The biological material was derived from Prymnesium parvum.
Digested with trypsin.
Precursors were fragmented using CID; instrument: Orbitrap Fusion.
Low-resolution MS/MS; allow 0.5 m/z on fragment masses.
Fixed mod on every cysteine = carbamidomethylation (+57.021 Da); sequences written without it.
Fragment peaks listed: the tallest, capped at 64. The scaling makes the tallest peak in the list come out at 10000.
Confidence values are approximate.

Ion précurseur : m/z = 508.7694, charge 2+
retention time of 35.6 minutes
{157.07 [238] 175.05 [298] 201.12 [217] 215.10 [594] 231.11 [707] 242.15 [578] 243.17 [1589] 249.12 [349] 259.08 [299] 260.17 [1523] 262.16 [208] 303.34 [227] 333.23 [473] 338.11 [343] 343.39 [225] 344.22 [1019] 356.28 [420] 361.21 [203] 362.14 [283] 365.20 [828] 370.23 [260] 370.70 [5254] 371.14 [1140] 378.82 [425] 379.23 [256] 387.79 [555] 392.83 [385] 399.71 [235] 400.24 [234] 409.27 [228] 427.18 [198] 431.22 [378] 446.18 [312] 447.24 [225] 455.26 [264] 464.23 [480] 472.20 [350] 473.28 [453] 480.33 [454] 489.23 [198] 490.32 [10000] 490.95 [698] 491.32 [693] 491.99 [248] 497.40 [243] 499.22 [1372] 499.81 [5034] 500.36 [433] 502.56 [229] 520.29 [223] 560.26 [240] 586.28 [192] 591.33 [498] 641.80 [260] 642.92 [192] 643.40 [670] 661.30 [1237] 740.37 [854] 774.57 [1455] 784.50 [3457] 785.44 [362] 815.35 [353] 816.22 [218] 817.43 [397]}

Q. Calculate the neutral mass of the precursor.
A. 1015.524 Da, where the mass equals 2 times (m/z − 1.00728).

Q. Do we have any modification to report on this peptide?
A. Negative.

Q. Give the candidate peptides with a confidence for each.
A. LELTEQQR [very strong]

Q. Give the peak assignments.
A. 175.05 -> y1, 215.10 -> a2, 243.17 -> b2, 303.34 -> y2, 356.28 -> b3, 431.22 -> y3, 499.81 -> prec-H2O^2, 560.26 -> y4, 586.28 -> b5, 643.40 -> y5-H2O, 661.30 -> y5, 774.57 -> y6